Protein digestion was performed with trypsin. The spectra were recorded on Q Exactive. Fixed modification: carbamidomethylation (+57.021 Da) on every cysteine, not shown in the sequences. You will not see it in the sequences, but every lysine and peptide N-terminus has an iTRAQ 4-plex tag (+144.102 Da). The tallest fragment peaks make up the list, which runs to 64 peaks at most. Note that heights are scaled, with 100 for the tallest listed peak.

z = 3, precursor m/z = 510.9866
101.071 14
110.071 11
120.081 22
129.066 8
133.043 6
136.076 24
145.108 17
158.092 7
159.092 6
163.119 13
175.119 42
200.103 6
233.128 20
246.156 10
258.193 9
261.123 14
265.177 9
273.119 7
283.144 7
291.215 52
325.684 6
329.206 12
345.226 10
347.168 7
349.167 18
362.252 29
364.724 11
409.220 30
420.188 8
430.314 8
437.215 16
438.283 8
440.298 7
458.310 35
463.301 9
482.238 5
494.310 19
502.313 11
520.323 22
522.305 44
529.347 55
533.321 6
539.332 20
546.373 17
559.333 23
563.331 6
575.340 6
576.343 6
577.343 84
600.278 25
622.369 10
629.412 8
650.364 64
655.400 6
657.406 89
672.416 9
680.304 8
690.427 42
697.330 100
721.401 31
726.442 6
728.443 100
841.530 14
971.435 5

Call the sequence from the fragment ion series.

The precursor at m/z 510.9866 with charge 3+ has a neutral mass of 1529.938 Da.

y ladder from the C-terminus, baseline water + proton = 19.018:
y1 291.215: +272.197 = K(+144.10)
y2 362.252: +71.037 = A
y3 463.301: +101.049 = T
y4 520.323: +57.022 = G
y5 577.343: +57.020 = G
y6 690.427: +113.084 = L/I
Final y -> MH+: 840.52 = unidentified residues

b-ion ladder, read starting at the N-terminus, from a single proton (1.007):
b1 258.193: +257.186 = L/I with the terminal +144.10
b2 345.226: +87.033 = S
b3 458.310: +113.084 = L/I
b4 529.347: +71.037 = A
b5 657.406: +128.059 = Q
b6 728.443: +71.037 = A
b7 841.530: +113.087 = L/I

The spectrum is assigned to ISIAQAILGGTAK, calculated mass 1529.938 Da. The mass differences alone cannot distinguish L from I.

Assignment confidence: 99%
Annotated peaks:
101.071 → immonium Q
145.108 → tag ion
200.103 → AQ internal
258.193 → b1
291.215 → y1
345.226 → b2
362.252 → y2
430.314 → a3
440.298 → b3-H2O
458.310 → b3
463.301 → y3
502.313 → y4-H2O
520.323 → y4
529.347 → b4
559.333 → y5-H2O
577.343 → y5
629.412 → a5
657.406 → b5
672.416 → y6-H2O
690.427 → y6
728.443 → b6
841.530 → b7